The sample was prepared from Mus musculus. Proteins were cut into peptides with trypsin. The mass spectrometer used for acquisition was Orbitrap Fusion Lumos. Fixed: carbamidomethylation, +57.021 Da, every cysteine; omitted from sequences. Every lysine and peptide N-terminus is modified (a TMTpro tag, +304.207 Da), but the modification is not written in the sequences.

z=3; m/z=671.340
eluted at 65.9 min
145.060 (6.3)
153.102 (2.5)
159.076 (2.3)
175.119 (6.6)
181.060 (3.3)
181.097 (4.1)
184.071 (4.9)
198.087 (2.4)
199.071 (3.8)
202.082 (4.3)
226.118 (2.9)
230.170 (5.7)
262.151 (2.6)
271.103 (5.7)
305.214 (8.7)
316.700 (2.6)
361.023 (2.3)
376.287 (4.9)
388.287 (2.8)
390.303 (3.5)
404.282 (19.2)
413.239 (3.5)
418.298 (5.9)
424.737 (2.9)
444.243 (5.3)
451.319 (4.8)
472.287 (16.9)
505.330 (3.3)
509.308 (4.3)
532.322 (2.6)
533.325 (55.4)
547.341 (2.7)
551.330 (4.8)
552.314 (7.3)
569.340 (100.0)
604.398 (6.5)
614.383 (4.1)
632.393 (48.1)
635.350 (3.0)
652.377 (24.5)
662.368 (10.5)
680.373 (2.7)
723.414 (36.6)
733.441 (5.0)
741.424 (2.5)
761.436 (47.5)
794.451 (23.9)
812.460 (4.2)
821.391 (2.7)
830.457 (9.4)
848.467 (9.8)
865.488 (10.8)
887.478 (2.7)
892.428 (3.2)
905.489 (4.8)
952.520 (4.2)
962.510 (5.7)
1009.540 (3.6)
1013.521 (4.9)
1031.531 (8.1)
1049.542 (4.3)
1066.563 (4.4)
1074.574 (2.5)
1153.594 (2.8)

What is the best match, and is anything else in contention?
VEVESGGSAAAT[Phospho]PPLSR
Certainty: 99%
Other candidates: n/a

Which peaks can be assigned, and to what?
* 145.060 = SG internal
* 159.076 = SA internal
* 175.119 = y1
* 184.071 = SGG-H2O internal
* 202.082 = SGG internal
* 262.151 = y2
* 305.214 = tag ion
* 376.287 = a1
* 404.282 = b1
* 472.287 = y4
* 505.330 = a2
* 533.325 = b2
* 551.330 = y5-H2O
* 552.314 = y5-NH3
* 569.340 = y5
* 604.398 = a3
* 614.383 = b3-H2O
* 632.393 = b3
* 652.377 = y6-H3PO4
* 723.414 = y7-H3PO4
* 733.441 = a4
* 761.436 = b4
* 794.451 = y8-H3PO4
* 821.391 = y7
* 830.457 = b5-H2O
* 848.467 = b5
* 865.488 = y9-H3PO4
* 887.478 = b6-H2O
* 892.428 = y8
* 905.489 = b6
* 952.520 = y10-H3PO4
* 962.510 = b7
* 1009.540 = y11-H3PO4
* 1031.531 = b8-H2O
* 1049.542 = b8
* 1066.563 = y12-H3PO4
* 1153.594 = y13-H3PO4

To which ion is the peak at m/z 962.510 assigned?
The peak at m/z 962.510 belongs to b7, i.e. the first 7 residues (VEVESGG), charge 1+.

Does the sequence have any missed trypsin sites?
Zero missed sites.

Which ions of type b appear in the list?
b1, b2, b3, b4, b5, b6, b7 and b8.